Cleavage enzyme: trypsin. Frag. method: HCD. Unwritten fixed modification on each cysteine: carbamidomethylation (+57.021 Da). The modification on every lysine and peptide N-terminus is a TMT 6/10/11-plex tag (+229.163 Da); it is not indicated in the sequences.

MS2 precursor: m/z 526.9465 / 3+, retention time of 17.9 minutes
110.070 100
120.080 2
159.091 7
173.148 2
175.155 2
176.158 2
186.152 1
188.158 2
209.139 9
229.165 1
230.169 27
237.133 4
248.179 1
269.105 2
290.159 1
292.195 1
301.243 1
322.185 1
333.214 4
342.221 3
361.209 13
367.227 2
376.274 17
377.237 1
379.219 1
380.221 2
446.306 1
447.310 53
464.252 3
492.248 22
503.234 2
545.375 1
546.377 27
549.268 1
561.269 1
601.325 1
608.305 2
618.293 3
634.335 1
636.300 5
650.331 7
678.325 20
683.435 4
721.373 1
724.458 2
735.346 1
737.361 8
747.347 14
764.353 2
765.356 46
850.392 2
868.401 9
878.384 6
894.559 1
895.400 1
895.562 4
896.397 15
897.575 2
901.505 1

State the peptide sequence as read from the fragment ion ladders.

The neutral mass is 1577.818 Da for the 3+ precursor at m/z 526.9465.

The y series is read from the C-terminus and starts from water plus a proton (19.018):
y1 376.274: +357.256 = K(+229.16)
y2 447.310: +71.036 = A
y3 546.377: +99.067 = V
y4 683.435: +137.058 = H
y6 901.505: +218.070 = a gap that could be A + M(+15.99), or M + S
Mass difference, last y ion to MH+: 677.32 = a gap that this step does not resolve

b series, N-terminal residue first, counted from a proton (1.007):
b1 361.209: +360.202 = M with the terminal +229.16
b2 492.248: +131.039 = M
b3 678.325: +186.077 = W
b4 765.356: +87.031 = S
b5 896.397: +131.041 = M

So the match is MMWSMHVAK, and its mass works out to 1577.829 Da.

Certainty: 99%
Interpreted peaks:
y(1)	376.274
y(2)	447.310
y(3)	546.377
y(4)	683.435
y(4)²⁺	342.221
y(6)	901.505
b(1)	361.209
b(2)	492.248
b(3)	678.325
b(4)	765.356
b(5)	896.397
b(4)-H2O	747.347
b(5)-H2O	878.384
a(1)	333.214
a(2)	464.252
a(3)	650.331
a(4)	737.361
a(5)	868.401
int(HV-CO)	209.139
int(HV)	237.133
int(MH)	269.105
immonium H	110.070
immonium W	159.091
whole tag	230.169